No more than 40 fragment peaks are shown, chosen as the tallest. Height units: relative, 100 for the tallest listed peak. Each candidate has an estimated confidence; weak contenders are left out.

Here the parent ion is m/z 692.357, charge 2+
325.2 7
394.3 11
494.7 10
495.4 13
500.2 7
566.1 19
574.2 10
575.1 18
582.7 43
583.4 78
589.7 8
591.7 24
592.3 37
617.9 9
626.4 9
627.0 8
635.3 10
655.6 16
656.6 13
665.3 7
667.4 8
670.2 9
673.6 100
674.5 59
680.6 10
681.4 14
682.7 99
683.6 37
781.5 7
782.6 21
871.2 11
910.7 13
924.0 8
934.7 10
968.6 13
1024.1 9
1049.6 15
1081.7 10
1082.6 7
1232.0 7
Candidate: ISTGGGETGETLQK(+6) (confidence 99%)
Matched intensity: 24% | From protein: Periostin (Postn, Q62009) | Species: Mus musculus | Precursor neutral mass: 1382.699 Da | Order taken from the database: I1-S2, T3-G5, G6-E7, G9-E10, L12-K14
Fragment ions: y3+ = 394.3, y4+ = 495.4, y12-H2O++ = 583.4, y12++ = 592.3, y13-H2O++ = 627.0, y6+ = 681.4, y7+ = 782.6, y9+ = 968.6

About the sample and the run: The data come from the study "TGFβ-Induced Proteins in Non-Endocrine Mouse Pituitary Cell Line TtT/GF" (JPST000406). The biological material was derived from Mus musculus. Sample conditions: strain: TtT/GF; material: cultured cells; silac mix: vehicle (light) and TGFβ (heavy); fraction: fraction 4. Protease: trypsin. Data acquired on LTQ Orbitrap. Fragments were measured at unit resolution, so match them within 0.5 m/z.